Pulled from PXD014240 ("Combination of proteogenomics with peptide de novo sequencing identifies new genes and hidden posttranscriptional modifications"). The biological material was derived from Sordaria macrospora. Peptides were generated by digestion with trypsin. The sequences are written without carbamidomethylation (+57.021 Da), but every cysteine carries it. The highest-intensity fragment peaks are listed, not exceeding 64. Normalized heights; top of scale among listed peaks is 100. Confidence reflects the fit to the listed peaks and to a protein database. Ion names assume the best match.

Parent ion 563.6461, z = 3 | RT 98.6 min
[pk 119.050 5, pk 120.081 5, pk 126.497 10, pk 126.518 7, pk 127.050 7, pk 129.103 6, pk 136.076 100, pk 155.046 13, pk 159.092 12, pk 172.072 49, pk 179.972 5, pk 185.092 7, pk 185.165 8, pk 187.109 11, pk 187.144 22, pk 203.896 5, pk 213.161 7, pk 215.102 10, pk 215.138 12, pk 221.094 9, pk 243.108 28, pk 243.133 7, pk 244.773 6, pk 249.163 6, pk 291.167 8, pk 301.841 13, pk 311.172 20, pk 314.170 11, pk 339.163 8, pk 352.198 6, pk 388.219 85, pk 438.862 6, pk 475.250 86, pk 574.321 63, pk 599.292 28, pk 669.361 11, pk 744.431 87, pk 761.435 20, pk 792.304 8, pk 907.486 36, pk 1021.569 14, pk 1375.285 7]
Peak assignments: 129.103: y1-H2O, 136.076: imm(Y), 155.046: b2-NH3, 172.072: b2, 185.092: int SP, 185.165: int LV-CO, 187.109: y2-NH3, 213.161: int LV, 215.102: int VD, 221.094: int YG, 243.108: b3, 291.167: y3, 314.170: int VDV, 339.163: b4-NH3, 388.219: y4, 475.250: y5, 574.321: y6, 669.361: b7, 744.431: y8, 907.486: y9
Leading candidate: GNALVDVLYGLVSPSGK
Certainty: very high
Elemental formula: C76H125N19O24
Cleavages seen: 9 of 16
From protein: Beta-glucosidase cel3A (SMACR_05638, A0A8S8ZIP8)
Taxon: Sordaria macrospora
Measured neutral mass: 1687.916 Da
Cleavage: one end was not made by the enzyme
Order not fixed by the main ion series: G1-N2, L4-V7, G10-L11, S15-K17